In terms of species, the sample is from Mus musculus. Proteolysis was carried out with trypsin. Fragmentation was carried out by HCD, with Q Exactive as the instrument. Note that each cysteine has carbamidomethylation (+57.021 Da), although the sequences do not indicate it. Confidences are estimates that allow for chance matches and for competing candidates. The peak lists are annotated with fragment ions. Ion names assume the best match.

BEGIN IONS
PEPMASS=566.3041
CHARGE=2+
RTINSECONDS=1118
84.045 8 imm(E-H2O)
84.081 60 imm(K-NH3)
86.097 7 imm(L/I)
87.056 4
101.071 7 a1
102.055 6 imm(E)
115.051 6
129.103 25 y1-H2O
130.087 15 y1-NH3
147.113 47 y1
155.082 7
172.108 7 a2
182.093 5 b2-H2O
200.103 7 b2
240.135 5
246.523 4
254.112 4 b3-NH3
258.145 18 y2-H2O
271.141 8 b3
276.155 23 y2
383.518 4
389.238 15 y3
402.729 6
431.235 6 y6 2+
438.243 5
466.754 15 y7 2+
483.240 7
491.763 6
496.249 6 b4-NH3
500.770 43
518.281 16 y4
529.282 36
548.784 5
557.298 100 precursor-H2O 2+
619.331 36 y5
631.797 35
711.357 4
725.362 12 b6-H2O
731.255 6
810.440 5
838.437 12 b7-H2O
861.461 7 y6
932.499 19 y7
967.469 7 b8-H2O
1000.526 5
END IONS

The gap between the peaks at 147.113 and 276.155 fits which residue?
A residue mass of 129.043, that of glutamate (E), matches the observed gap of 129.042.

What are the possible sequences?
QAAK(+114.04)TEIEK
Probability: 0.99

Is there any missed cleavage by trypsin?
No missed sites.